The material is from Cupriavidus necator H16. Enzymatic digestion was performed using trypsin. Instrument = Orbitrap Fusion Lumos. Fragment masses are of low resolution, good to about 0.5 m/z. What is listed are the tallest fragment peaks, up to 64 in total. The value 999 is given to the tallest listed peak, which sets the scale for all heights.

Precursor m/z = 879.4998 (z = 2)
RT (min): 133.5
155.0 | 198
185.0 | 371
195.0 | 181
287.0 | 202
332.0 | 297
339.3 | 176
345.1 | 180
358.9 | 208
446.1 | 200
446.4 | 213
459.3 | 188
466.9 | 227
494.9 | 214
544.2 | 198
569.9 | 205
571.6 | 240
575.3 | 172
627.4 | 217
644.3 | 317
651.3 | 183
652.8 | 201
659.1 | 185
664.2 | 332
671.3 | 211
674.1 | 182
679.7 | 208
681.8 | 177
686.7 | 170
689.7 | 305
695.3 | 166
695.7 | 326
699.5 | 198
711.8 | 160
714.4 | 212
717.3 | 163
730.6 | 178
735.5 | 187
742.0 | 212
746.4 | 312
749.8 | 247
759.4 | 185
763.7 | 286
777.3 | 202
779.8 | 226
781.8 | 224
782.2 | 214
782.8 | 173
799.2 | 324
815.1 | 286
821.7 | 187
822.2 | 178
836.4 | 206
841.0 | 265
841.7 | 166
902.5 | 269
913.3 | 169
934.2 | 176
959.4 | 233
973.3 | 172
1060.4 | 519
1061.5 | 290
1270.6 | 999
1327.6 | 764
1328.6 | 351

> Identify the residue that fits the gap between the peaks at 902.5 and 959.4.
The gap is 56.9, which matches glycine (G), residue mass 57.0.

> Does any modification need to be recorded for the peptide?
None to report.

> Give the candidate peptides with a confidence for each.
IAFVGPLTGGVSSIGLGGR, probability 99%

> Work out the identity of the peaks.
[(1270.6, "y14"), (1327.6, "y15"), (1060.4, "y12"), (185.0, "b2"), (1328.6, "y15 M+1"), (664.2, "y15²⁺"), (799.2, "b8"), (746.4, "y8"), (332.0, "b3"), (1061.5, "y12 M+1"), (902.5, "y10"), (959.4, "y11"), (913.3, "b10")]

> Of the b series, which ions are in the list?
b2, b3, b8 and b10.

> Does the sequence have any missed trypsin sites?
No.